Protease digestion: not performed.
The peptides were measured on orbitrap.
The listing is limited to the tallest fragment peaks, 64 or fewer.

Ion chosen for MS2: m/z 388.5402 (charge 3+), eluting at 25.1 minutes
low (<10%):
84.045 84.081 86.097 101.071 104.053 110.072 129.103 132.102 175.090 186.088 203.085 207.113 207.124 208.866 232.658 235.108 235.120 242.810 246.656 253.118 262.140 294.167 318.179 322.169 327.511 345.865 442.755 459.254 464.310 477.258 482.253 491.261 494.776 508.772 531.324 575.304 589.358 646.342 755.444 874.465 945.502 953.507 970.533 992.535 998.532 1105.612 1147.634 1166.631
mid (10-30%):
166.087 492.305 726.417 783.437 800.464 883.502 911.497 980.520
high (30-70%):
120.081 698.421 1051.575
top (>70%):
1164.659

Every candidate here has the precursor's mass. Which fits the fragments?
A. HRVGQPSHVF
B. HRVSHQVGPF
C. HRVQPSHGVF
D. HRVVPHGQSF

D
Matched b and y ions: 3 for A, 3 for B, 4 for C and 10 for D.

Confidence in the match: 0.99
Peak annotations:
84.05  Imm-Q-NH3
101.07  Imm-Q
110.07  Imm-H
120.08  Imm-F
166.09  y1
235.11  y2-H2O
246.66  b4 2+
253.12  y2
294.17  b2
464.31  a4
492.31  b4
589.36  b5
698.42  a6
726.42  b6
755.44  a7
783.44  b7
883.50  a8
911.50  b8
970.53  a9
980.52  b9-H2O
998.53  b9